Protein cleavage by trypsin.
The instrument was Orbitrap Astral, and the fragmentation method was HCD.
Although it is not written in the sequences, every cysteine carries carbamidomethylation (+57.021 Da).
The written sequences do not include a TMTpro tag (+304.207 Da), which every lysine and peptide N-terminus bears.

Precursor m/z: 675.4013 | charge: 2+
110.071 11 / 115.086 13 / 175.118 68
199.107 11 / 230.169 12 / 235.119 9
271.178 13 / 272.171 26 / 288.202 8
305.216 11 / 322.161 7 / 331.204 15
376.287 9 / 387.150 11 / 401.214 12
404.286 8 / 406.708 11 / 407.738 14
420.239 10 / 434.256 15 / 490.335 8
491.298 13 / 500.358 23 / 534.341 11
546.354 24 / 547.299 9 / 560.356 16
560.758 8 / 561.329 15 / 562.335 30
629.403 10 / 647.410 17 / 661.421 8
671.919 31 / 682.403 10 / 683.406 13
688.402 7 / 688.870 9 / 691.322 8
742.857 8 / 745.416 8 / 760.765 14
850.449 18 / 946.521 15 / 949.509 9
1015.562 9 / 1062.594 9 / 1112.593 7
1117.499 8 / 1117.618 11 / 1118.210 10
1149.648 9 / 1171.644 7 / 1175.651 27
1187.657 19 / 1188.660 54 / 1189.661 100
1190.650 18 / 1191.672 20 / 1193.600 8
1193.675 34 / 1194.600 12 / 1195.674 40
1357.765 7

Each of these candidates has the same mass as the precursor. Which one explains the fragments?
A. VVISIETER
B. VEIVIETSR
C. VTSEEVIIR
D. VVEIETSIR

The answer is C. Matched b and y ions stand at 3 for A, 3 for B, 9 for C and 5 for D.

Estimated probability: 99%
Identified fragments: {"175.12": "y(1)", "271.18": "y(2)-NH3", "288.20": "y(2)", "305.22": "tag ion", "376.29": "a(1)", "404.29": "b(1)", "500.36": "y(4)", "629.40": "y(5)", "850.45": "b(5)", "946.52": "y(8)", "949.51": "b(6)", "1062.59": "b(7)"}